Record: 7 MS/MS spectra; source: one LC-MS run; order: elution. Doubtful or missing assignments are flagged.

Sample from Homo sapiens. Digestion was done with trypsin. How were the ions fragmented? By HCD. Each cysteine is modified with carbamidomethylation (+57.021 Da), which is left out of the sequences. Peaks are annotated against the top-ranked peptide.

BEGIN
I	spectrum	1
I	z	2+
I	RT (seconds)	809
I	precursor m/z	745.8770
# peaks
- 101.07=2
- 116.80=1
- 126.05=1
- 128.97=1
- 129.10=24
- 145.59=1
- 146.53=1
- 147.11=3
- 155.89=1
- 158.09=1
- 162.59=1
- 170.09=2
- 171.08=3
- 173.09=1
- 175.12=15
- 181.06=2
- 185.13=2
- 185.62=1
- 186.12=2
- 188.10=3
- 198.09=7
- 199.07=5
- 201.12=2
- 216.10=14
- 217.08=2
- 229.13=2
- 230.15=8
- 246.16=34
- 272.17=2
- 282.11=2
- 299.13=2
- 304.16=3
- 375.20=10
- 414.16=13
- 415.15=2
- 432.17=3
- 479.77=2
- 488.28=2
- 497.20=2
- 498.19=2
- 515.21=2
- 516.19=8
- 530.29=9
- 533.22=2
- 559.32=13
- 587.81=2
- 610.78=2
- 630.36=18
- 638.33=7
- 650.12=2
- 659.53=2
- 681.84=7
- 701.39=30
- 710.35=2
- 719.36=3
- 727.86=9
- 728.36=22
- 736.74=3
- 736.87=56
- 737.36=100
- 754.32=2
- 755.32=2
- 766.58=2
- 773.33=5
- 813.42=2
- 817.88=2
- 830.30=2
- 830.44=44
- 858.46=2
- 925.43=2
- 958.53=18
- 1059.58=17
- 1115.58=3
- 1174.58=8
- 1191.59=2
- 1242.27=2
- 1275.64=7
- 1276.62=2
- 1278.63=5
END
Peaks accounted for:
175.12  y1 +R
246.16  y2 +A
375.20  y3 +E
488.28  y4 +I
559.32  y5 +A
630.36  y6 +A
701.39  y7 +A
830.44  y8 +E
958.53  y9 +K
479.77  y9++
1059.58  y10 +T
530.29  y10++
587.81  y11++ +D
1275.64  y12 +T
638.33  y12++
681.84  y13++ +S
216.10  b2 +QS
432.17  b4 +TD
533.22  b5 +T
158.09  y1-NH3
229.13  y2-NH3
813.42  y8-NH3
198.09  b2-H2O
199.07  b2-NH3
299.13  b3-H2O
414.16  b4-H2O
415.15  b4-NH3
515.21  b5-H2O
516.19  b5-NH3
773.33  b7-NH3
101.07  a1
188.10  a2
736.87  parent-H2O++
737.36  parent-NH3++
185.13  int AI
217.08  int TD
230.15  int TK
Proposed sequence: QSTDTKEAAAIEAR
ID confidence: firm, 99%
Also possible: n/a

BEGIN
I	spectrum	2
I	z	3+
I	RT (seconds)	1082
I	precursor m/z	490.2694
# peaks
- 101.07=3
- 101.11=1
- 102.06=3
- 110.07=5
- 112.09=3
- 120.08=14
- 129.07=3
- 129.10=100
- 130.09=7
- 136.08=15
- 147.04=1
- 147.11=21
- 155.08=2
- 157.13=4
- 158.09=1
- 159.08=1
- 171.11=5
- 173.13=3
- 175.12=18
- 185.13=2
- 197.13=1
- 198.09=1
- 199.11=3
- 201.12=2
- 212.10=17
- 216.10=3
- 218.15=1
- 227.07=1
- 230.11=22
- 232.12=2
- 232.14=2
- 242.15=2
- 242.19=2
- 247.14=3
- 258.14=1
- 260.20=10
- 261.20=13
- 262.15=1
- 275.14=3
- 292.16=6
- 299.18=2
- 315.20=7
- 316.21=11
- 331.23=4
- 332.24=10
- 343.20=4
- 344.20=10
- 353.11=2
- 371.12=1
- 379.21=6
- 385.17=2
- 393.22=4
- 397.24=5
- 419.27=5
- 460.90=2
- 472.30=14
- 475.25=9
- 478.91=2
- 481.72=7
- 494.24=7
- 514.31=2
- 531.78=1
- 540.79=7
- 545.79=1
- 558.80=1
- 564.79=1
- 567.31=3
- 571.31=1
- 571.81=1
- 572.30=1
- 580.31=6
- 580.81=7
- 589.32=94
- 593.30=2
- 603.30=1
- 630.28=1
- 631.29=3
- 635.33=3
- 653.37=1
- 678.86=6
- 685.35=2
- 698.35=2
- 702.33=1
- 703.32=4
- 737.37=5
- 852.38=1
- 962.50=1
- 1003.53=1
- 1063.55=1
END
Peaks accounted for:
175.12  y1 +R
397.24  y6++
540.79  y9++ +TGE
589.32  y10++ +P
393.22  y10+++
653.37  y11++ +K
292.16  b2 +YK
158.09  y1-NH3
514.31  y4-NH3
962.50  y8-NH3
1063.55  y9-NH3
531.78  y9-H2O++
580.31  y10-H2O++
580.81  y10-NH3++
275.14  b2-NH3
385.17  int PTGE
101.11  immonium K
102.06  immonium E
112.09  immonium R-NH3
136.08  immonium Y
Proposed sequence: YKPTGEYVTVRR
ID confidence: good, 90%
Also possible: n/a

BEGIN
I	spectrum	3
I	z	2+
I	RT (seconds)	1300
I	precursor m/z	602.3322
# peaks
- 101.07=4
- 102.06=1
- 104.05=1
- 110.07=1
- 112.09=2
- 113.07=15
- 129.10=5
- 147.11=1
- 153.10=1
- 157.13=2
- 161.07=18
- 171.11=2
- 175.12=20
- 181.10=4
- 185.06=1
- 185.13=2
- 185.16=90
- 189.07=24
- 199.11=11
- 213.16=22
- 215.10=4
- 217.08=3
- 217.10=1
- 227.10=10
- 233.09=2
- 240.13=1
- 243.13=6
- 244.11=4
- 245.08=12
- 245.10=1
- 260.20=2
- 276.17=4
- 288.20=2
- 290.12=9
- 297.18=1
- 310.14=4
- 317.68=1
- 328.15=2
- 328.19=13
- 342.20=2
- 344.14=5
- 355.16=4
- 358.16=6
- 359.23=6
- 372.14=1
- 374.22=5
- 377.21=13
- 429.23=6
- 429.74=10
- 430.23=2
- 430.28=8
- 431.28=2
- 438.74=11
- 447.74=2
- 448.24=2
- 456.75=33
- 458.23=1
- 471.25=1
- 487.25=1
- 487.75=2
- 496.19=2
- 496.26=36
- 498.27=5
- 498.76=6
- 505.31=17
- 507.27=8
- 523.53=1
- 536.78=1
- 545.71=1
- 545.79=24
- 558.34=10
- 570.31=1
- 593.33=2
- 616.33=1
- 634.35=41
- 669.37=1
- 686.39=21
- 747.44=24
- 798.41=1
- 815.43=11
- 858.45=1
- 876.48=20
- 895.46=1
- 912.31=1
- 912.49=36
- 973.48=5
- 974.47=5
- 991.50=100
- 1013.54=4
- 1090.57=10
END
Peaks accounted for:
175.12  y1 +R
276.17  y2 +T
377.21  y3 +T
505.31  y4 +K
634.35  y5 +E
317.68  y5++
747.44  y6 +I
374.22  y6++
876.48  y7 +E
438.74  y7++
991.50  y8 +D
496.26  y8++
1090.57  y9 +V
545.79  y9++
213.16  b2 +LV
328.19  b3 +D
570.31  b5 +EI
616.33  y5-H2O
429.74  y7-H2O++
430.23  y7-NH3++
974.47  y8-NH3
487.25  y8-H2O++
487.75  y8-NH3++
536.78  y9-H2O++
185.16  a2
593.33  parent-H2O++
215.10  int VD
217.08  int DE-CO
243.13  int EI
245.08  int DE
344.14  int VDE
358.16  int DEI
102.06  immonium E
112.09  immonium R-NH3
Proposed sequence: LVDEIEKTTR
ID confidence: firm, 99%
Also possible: n/a

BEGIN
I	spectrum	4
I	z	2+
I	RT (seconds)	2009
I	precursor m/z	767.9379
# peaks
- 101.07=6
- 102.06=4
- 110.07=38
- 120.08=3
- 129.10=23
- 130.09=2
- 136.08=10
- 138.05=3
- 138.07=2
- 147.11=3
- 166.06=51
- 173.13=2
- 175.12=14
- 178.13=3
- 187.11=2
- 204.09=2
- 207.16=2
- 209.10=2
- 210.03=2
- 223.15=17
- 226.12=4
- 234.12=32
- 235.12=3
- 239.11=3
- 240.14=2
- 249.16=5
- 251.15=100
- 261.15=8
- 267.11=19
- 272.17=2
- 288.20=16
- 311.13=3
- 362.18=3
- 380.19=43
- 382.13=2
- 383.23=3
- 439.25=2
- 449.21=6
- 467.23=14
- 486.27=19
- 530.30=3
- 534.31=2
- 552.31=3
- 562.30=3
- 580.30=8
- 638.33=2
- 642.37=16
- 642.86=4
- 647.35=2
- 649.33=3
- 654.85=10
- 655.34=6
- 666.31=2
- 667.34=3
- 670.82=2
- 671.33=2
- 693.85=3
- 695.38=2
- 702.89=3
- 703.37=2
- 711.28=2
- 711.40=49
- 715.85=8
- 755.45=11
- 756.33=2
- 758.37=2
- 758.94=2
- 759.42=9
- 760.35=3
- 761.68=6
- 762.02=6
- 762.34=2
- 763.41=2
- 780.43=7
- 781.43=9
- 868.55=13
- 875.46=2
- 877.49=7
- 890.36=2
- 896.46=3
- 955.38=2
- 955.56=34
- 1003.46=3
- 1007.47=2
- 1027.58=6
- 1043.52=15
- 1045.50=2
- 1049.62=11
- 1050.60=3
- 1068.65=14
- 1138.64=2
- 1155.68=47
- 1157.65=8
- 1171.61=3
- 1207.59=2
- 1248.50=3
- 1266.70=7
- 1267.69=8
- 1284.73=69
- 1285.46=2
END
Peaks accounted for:
147.11  y1 +K
261.15  y2 +N
486.27  y4 +PQ
642.37  y5 +R
755.45  y6 +L
868.55  y7 +L
955.56  y8 +S
1068.65  y9 +L
1155.68  y10 +S
1284.73  y11 +E
642.86  y11++
711.40  y12++ +H
251.15  b2 +IH
380.19  b3 +E
467.23  b4 +S
580.30  b5 +L
667.34  b6 +S
780.43  b7 +L
1049.62  b9 +LR
129.10  y1-H2O
130.09  y1-NH3
1138.64  y10-NH3
1266.70  y11-H2O
1267.69  y11-NH3
702.89  y12-NH3++
362.18  b3-H2O
449.21  b4-H2O
562.30  b5-H2O
649.33  b6-H2O
223.15  a2
552.31  a5
758.94  parent-H2O++
759.42  parent-NH3++
226.12  int PQ
239.11  int HE-CO
267.11  int HE
101.07  immonium Q
102.06  immonium E
110.07  immonium H
Proposed sequence: IHESLSLLRPQNK
ID confidence: firm, 99%
Also possible: n/a

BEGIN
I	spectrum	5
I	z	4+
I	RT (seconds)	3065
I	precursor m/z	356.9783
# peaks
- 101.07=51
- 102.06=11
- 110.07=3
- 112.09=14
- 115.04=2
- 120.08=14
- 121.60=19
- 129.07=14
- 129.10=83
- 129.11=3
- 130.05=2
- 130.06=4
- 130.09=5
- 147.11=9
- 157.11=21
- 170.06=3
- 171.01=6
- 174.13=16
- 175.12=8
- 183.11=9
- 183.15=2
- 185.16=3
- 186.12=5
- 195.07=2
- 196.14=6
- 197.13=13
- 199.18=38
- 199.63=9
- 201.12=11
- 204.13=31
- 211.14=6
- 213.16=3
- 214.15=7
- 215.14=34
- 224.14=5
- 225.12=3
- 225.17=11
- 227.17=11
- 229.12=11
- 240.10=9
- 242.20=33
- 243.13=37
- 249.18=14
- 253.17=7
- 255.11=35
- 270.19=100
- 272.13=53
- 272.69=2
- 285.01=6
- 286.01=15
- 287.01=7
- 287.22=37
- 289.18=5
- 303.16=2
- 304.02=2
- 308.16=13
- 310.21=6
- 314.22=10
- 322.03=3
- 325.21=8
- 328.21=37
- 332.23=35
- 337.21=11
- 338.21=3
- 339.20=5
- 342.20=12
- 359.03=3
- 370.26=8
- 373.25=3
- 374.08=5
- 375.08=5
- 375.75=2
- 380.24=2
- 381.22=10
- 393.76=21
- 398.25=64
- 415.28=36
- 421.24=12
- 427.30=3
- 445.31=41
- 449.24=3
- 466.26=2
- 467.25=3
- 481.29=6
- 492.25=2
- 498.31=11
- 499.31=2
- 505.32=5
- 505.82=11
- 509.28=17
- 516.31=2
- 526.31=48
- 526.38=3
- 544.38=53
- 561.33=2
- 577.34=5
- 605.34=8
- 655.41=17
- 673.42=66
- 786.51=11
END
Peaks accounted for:
147.11  y1 +K
204.13  y2 +G
332.23  y3 +K
445.31  y4 +L
544.38  y5 +V
272.69  y5++
673.42  y6 +E
337.21  y6++
786.51  y7 +I
393.76  y7++
270.19  b2 +RL
398.25  b3 +Q
199.63  b3++
526.31  b4 +Q
129.10  y1-H2O
130.09  y1-NH3
186.12  y2-H2O
314.22  y3-H2O
427.30  y4-H2O
655.41  y6-H2O
328.21  y6-H2O++
505.32  y9-H2O++
505.82  y9-NH3++
253.17  b2-NH3
380.24  b3-H2O
381.22  b3-NH3
509.28  b4-NH3
129.11  a1
242.20  a2
370.26  a3
498.31  a4
185.16  int VL-CO
199.18  int LI-CO
201.12  int EV-CO
213.16  int VL
215.14  int IE-CO
225.12  int IE-H2O
227.17  int LI
229.12  int EV
243.13  int IE
342.20  int IEV
101.07  immonium Q
102.06  immonium E
112.09  immonium R-NH3
Proposed sequence: RLQQLIEVLKGK
ID confidence: firm, 99%
Also possible: n/a

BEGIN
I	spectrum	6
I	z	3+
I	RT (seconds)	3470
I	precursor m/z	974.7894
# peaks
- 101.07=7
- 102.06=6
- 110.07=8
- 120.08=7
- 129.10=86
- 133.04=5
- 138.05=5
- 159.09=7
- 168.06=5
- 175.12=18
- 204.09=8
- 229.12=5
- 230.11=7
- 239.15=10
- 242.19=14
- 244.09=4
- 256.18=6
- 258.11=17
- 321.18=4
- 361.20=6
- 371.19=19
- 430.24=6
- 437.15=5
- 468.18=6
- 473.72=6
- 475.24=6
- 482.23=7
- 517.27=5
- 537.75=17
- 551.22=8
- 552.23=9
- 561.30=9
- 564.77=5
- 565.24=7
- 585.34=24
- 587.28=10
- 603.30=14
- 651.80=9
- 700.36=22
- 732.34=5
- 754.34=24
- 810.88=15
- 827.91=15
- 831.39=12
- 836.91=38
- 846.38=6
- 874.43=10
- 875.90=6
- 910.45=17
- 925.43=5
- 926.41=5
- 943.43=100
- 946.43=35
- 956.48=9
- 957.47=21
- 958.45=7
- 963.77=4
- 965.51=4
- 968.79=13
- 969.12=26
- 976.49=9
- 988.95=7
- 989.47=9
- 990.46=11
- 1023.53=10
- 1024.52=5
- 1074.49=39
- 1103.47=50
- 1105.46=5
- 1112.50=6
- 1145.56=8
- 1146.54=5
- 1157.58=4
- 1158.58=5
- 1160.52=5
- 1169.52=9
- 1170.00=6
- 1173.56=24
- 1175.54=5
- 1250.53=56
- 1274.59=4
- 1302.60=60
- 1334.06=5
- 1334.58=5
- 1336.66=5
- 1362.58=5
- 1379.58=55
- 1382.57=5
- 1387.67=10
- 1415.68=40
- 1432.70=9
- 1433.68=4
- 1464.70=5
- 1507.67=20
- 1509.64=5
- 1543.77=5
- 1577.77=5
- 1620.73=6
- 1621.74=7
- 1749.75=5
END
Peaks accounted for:
175.12  y1 +R
361.20  y2 +W
475.24  y3 +N
603.30  y4 +Q
732.34  y5 +E
846.38  y6 +N
943.43  y7 +P
1103.47  y8 +C
552.23  y8++
1250.53  y9 +F
1379.58  y10 +E
1507.67  y11 +K
754.34  y11++
1620.73  y12 +L
810.88  y12++
988.95  y15++ +QVE
1169.52  y18++ +DMD
256.18  b2 +VR
585.34  b5 +ITD
700.36  b6 +D
831.39  b7 +M
946.43  b8 +D
473.72  b8++
1074.49  b9 +Q
537.75  b9++
1173.56  b10 +V
587.28  b10++
1302.60  b11 +E
651.80  b11++
1415.68  b12 +L
1543.77  b13 +K
836.91  b14++ +E
910.45  b15++ +F
990.46  b16++ +C
1160.52  b19++ +PNE
925.43  y7-H2O
926.41  y7-NH3
239.15  b2-NH3
120.08  b2-NH3++
827.91  b14-H2O++
1145.56  a10
968.79  parent-H2O+++
969.12  parent-NH3+++
229.12  int VE
230.11  int EQ-CO
242.19  int LK
244.09  int DQ
258.11  int EQ
437.15  int EFC
565.24  int KEFC
101.07  immonium Q
102.06  immonium E
133.04  immonium C(cam)
159.09  immonium W
1621.74  y12 M+1
Proposed sequence: VRITDDMDQVELKEFCPNEQNWR
ID confidence: firm, 99%
Also possible: n/a

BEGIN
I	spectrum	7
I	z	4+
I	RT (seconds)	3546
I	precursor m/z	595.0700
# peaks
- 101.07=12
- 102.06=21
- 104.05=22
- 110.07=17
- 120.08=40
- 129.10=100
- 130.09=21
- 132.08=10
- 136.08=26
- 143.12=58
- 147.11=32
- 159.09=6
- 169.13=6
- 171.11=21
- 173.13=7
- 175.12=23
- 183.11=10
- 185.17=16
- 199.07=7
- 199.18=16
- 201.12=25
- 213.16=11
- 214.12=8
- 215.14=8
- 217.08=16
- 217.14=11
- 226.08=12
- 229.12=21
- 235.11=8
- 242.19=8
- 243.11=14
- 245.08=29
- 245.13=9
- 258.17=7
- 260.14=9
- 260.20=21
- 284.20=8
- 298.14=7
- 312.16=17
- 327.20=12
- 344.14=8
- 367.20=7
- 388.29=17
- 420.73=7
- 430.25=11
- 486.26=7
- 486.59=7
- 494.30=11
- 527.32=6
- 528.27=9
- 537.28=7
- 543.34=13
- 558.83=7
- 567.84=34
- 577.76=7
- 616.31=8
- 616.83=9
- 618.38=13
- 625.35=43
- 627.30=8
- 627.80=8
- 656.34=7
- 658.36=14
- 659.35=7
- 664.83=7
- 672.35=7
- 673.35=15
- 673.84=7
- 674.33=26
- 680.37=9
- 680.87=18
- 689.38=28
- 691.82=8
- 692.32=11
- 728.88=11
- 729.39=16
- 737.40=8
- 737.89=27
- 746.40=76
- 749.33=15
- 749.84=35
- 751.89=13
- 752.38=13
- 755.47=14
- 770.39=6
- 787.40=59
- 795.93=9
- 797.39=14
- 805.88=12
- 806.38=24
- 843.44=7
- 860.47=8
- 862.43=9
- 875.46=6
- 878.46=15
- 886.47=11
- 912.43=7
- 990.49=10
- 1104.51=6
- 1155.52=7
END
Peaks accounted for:
147.11  y1 +K
260.20  y2 +L
388.29  y3 +K
258.17  y6+++ +RIN(deam)
494.30  y8++ +TN
567.84  y9++ +F
625.35  y10++ +D
689.38  y11++ +Q
746.40  y12++ +N
795.93  y13++ +V
260.14  b2 +MK
430.25  b4 +GL
543.34  b5 +I
658.36  b6 +D
787.40  b7 +E
886.47  b8 +V
129.10  y1-H2O
130.09  y1-NH3
242.19  y2-H2O
755.47  y6-NH3
558.83  y9-H2O++
616.83  y10-NH3++
680.37  y11-H2O++
680.87  y11-NH3++
737.40  y12-H2O++
737.89  y12-NH3++
284.20  int GLI
344.14  int DEV
101.07  immonium Q
102.06  immonium E
104.05  immonium M
120.08  immonium F
Proposed sequence: MKGLIDEVNQDFTNRIN(deam)KLK
ID confidence: fair, 65%
Also possible: MKGLIDEVNQDFTN(deam)RINKLK (speculative, 30%)
The peaks do not settle the modification site.